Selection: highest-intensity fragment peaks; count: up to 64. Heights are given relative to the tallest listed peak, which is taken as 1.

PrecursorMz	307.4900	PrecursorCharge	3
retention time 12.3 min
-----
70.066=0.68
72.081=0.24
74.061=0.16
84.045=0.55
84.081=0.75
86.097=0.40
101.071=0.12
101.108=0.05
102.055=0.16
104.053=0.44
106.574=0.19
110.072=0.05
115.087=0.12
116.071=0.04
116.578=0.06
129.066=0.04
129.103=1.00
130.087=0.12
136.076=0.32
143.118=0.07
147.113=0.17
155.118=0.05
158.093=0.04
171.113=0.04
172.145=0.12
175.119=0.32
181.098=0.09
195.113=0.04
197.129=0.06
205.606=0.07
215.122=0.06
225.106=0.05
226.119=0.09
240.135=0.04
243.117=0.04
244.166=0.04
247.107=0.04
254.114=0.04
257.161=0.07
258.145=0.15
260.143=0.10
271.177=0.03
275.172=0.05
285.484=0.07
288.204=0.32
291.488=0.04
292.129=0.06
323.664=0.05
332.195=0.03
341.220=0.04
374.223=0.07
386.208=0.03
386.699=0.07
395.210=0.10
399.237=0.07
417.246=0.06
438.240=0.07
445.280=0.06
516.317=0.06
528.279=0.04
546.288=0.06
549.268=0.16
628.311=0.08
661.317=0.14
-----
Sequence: MKDEELR, probability 99%
Molecular formula: C37H65N11O14S; Theoretical neutral mass: 919.4433 Da; Mass error: +5.3 ppm; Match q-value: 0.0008; Observed mass: 919.448 Da
Explained peaks:
-----
70.066=0.68 = ?
72.081=0.24 = ?
74.061=0.16 = ?
84.045=0.55 = imm. E-H2O
84.081=0.75 = imm. K-NH3
86.097=0.40 = imm. L/I
101.071=0.12 = ?
101.108=0.05 = imm. K
102.055=0.16 = imm. E
104.053=0.44 = imm. M
106.574=0.19 = ?
110.072=0.05 = ?
115.087=0.12 = ?
116.071=0.04 = ?
116.578=0.06 = ?
129.066=0.04 = ?
129.103=1.00 = ?
130.087=0.12 = ?
136.076=0.32 = ?
143.118=0.07 = ?
147.113=0.17 = ?
155.118=0.05 = ?
158.093=0.04 = y1-NH3
171.113=0.04 = ?
172.145=0.12 = ?
175.119=0.32 = y1
181.098=0.09 = ?
195.113=0.04 = ?
197.129=0.06 = ?
205.606=0.07 = ?
215.122=0.06 = ?
225.106=0.05 = ?
226.119=0.09 = ?
240.135=0.04 = ?
243.117=0.04 = b2-NH3
244.166=0.04 = ?
247.107=0.04 = ?
254.114=0.04 = ?
257.161=0.07 = ?
258.145=0.15 = ?
260.143=0.10 = b2
271.177=0.03 = y2-NH3
275.172=0.05 = ?
285.484=0.07 = ?
288.204=0.32 = y2
291.488=0.04 = ?
292.129=0.06 = ?
323.664=0.05 = ?
332.195=0.03 = ?
341.220=0.04 = ?
374.223=0.07 = ?
386.208=0.03 = y6-H2O^2+
386.699=0.07 = y6-NH3^2+
395.210=0.10 = y6^2+
399.237=0.07 = y3-H2O
417.246=0.06 = y3
438.240=0.07 = ?
445.280=0.06 = ?
516.317=0.06 = ?
528.279=0.04 = y4-H2O
546.288=0.06 = y4
549.268=0.16 = ?
628.311=0.08 = ?
661.317=0.14 = y5
-----

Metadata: The sample derives from Mus musculus. Sample details: material: brain tryptic digest; dose: 100 ng peptide injected. The protein sample was treated with trypsin for digestion. Fragmentation by HCD; spectra measured on Q Exactive.